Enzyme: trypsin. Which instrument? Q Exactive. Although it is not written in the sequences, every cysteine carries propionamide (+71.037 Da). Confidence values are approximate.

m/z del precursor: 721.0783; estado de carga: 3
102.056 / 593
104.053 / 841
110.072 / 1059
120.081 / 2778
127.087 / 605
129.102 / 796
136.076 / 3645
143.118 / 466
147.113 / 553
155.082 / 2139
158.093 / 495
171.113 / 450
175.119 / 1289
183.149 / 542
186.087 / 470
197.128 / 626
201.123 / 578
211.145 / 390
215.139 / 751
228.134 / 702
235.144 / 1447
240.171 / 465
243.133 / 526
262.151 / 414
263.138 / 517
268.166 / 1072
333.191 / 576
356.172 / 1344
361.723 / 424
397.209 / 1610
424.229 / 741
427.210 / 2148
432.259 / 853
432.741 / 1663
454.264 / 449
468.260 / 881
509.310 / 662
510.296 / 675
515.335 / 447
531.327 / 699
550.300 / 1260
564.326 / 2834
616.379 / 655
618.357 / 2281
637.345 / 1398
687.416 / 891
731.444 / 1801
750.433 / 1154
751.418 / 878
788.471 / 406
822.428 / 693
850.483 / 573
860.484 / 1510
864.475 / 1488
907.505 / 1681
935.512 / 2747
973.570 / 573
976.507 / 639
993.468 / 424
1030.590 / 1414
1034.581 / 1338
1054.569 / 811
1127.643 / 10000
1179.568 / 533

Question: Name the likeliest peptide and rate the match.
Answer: AFHAPLINAVPGLELSVVASR (confidence 99%)

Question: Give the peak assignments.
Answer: 102.056 (immonium E), 110.072 (immonium H), 120.081 (immonium F), 127.087 (internal PG-CO), 143.118 (internal AV-CO), 155.082 (internal PG), 158.093 (y1-NH3), 171.113 (internal AV), 175.119 (y1), 183.149 (internal PL-CO), 186.087 (internal NA), 197.128 (internal VP), 201.123 (internal LS), 211.145 (internal PL), 215.139 (internal LE-CO), 228.134 (internal IN), 243.133 (internal LE), 262.151 (y2), 268.166 (internal AVP), 333.191 (y3), 356.172 (b3), 397.209 (internal PGLE), 424.229 (b8-NH3²⁺), 427.210 (b4), 432.259 (y4), 432.741 (b8²⁺), 468.260 (b9²⁺), 509.310 (internal PLINA), 510.296 (internal PGLEL), 531.327 (y5), 564.326 (y11²⁺), 618.357 (y6), 637.345 (b6), 731.444 (y7), 750.433 (b7), 860.484 (y8), 864.475 (b8), 935.512 (b9), 973.570 (y9), 1030.590 (y10), 1034.581 (b10), 1127.643 (y11)